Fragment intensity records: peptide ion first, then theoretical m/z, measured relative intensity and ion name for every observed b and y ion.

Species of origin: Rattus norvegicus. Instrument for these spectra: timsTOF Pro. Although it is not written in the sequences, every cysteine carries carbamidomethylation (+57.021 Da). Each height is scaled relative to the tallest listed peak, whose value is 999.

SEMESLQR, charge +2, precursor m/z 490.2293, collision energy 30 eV
217.082,"999"(b2) 303.178,"558"(y2) 416.262,"652"(y3)
503.294,"873"(y4) 632.336,"768"(y5) 677.281,"957"(b6)
763.377,"673"(y6)

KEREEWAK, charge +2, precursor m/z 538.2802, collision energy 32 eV
218.150,"270"(y2) 258.145,"90"(b2) 404.229,"172"(y3)
414.246,"220"(b3) 533.272,"281"(y4) 543.289,"75"(b4)
662.314,"111"(y5) 672.331,"308"(b5) 818.416,"243"(y6)
858.410,"714"(b6) 929.448,"999"(b7) 947.458,"182"(y7)

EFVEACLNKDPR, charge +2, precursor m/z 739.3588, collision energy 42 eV
272.172,"999"(y2) 277.118,"539"(b2) 376.187,"695"(b3)
505.229,"660"(b4) 576.266,"773"(b5) 629.337,"634"(y5)
736.297,"356"(b6) 742.421,"200"(y6) 902.451,"721"(y7)
973.488,"617"(y8) 1102.531,"382"(y9) 1201.599,"348"(y10)
1206.546,"495"(b10)

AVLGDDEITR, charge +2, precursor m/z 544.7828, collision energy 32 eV
389.251,"294"(y3) 456.245,"190"(b5) 518.293,"196"(y4)
633.320,"190"(y5) 748.347,"285"(y6) 805.369,"571"(y7)
914.447,"129"(b9) 918.453,"999"(y8) 1017.521,"67"(y9)

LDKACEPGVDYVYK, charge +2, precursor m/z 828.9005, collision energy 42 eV
229.118,"143"(b2) 310.176,"592"(y2) 357.213,"327"(b3)
409.245,"350"(y3) 428.250,"649"(b4) 572.308,"621"(y4)
588.281,"608"(b5) 687.335,"398"(y5) 717.324,"565"(b6)
786.403,"88"(y6) 814.376,"131"(b7) 843.425,"118"(y7)
871.398,"128"(b8) 940.477,"999"(y8) 970.466,"100"(b9)
1069.520,"213"(y9) 1085.493,"231"(b10) 1229.551,"127"(y10)
1248.557,"96"(b11) 1300.588,"253"(y11) 1347.625,"70"(b12)
1428.683,"17"(y12) 1510.688,"70"(b13) 1543.710,"54"(y13)

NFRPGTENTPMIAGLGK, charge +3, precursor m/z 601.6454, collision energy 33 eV
374.240,"846"(y4) 393.731,"632"(y8++) 418.220,"693"(b3)
445.277,"326"(y5) 509.241,"938"(b9++) 515.273,"632"(b4)
558.361,"683"(y6) 673.342,"428"(b6) 689.401,"112"(y7)
786.454,"754"(y8) 802.384,"642"(b7) 916.427,"581"(b8)
1001.545,"999"(y10) 1017.475,"683"(b9)

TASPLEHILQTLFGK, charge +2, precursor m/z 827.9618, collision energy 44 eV
351.203,"593"(y3) 565.334,"999"(y5) 599.304,"439"(b6)
693.393,"121"(y6) 806.477,"274"(y7) 919.561,"274"(y8)
1090.589,"450"(b10) 1185.663,"362"(y10)

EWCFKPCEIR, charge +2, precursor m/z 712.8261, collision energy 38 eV
288.203,"180"(y2) 316.129,"88"(b2) 417.246,"92"(y3)
476.160,"147"(b3) 577.276,"46"(y4) 623.228,"135"(b4)
674.329,"999"(y5) 751.323,"86"(b5) 802.424,"227"(y6)
949.492,"141"(y7) 1008.407,"17"(b7) 1109.523,"106"(y8)
1137.449,"23"(b8)

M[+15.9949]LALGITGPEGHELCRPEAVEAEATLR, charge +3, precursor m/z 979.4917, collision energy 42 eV
332.164,"833"(b3) 445.248,"708"(b4) 502.269,"846"(b5)
615.353,"305"(b6) 1088.558,"680"(y10) 1111.037,"999"(y20++)
1161.561,"985"(y21++) 1193.598,"139"(b12) 1218.103,"902"(y22++)
1246.614,"624"(y23++)